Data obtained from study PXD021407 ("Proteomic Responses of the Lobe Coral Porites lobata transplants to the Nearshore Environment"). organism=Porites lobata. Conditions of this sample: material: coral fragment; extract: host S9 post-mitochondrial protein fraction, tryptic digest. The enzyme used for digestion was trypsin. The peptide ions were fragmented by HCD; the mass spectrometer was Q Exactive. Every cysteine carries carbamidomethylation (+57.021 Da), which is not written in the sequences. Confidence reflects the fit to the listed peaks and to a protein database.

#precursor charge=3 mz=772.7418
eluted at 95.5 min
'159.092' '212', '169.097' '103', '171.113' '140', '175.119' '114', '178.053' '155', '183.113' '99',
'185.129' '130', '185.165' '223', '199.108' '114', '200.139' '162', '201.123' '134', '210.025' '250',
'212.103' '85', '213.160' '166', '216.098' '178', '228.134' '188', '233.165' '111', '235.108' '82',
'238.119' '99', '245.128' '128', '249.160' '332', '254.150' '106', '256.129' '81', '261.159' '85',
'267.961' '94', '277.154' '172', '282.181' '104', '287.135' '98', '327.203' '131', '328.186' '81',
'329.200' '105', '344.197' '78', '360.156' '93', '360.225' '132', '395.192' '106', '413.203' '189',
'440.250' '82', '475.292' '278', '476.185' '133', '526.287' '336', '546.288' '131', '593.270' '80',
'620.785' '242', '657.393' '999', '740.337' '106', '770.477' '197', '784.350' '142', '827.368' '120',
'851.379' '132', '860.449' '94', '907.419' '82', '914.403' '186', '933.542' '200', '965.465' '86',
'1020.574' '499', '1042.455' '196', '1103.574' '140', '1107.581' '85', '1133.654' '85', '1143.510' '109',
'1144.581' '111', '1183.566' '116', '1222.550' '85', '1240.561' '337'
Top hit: LYSSDAFISQAISYIPSLAAAK
Conf.: 90%
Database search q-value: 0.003
Source protein: Neurexin-4 (PLOB_00044579, A0ABN8PK57)
Peaks accounted for: 200.139 [y2-H2O], 201.123 [y2-NH3], 249.160 [a2], 277.154 [b2], 287.135 [int(SQA)], 327.203 [int(LAAA)], 329.200 [y7^2], 360.225 [y4], 440.250 [int(PSLAA)], 657.393 [y7], 770.477 [y8], 784.350 [b7], 933.542 [y9], 1020.574 [y10], 1133.654 [y11], 1183.566 [b11]
Looks chimeric with: LAMQEFMLLPTGASSFSEAMR/3 at m/z 773.04, with 175.119 [y1], 185.129 [b2], 593.270 [y5], 740.337 [y6], 827.368 [y7], 851.379 [b7], 914.403 [y8], 1042.455 [y10], 1143.510 [y11], 1240.561 [y12]